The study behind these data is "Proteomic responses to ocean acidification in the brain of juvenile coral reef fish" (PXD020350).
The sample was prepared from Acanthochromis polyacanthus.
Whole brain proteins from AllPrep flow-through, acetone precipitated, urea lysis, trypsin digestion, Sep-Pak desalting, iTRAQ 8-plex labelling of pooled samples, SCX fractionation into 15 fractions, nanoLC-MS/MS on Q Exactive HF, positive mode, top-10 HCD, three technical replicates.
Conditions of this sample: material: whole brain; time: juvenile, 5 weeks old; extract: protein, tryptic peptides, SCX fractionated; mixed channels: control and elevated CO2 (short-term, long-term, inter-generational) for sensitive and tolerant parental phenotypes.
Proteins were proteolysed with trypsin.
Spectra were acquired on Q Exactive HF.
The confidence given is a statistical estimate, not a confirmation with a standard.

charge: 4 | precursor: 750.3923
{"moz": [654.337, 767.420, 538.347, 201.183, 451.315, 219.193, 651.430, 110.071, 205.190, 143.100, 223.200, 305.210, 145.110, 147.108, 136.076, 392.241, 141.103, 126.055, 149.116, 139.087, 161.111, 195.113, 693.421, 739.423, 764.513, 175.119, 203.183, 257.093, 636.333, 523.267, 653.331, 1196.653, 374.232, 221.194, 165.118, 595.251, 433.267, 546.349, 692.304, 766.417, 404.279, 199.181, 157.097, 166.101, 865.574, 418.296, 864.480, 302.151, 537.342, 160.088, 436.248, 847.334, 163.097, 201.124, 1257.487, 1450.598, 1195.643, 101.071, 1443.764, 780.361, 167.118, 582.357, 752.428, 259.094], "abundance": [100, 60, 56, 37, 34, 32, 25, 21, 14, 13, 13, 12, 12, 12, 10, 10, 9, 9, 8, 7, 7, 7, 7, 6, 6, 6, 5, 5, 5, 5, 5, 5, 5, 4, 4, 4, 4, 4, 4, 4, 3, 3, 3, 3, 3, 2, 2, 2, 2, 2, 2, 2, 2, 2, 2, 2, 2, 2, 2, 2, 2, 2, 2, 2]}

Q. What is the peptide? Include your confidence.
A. [iTRAQ8plex]-SFDIPPPPMGPDHDYYTIISK[iTRAQ8plex] [very high, 99%]

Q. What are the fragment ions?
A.
- y1, 451.315
- y2, 538.347
- y3, 651.430
- y4, 764.513
- y9, 1443.764
- b1, 392.241
- b3, 654.337
- b4, 767.420
- b5, 864.480
- a4, 739.423
- int. PP-CO, 167.118
- int. PP, 195.113
- int. IS, 201.124
- int. PPMGPD, 595.251
- imm H, 110.071
- imm Y, 136.076
- whole tag, 305.210

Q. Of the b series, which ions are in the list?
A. b1, b3, b4 and b5.

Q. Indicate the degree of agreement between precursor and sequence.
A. From the calculated m/z, 750.3925, an error of -0.2 ppm follows.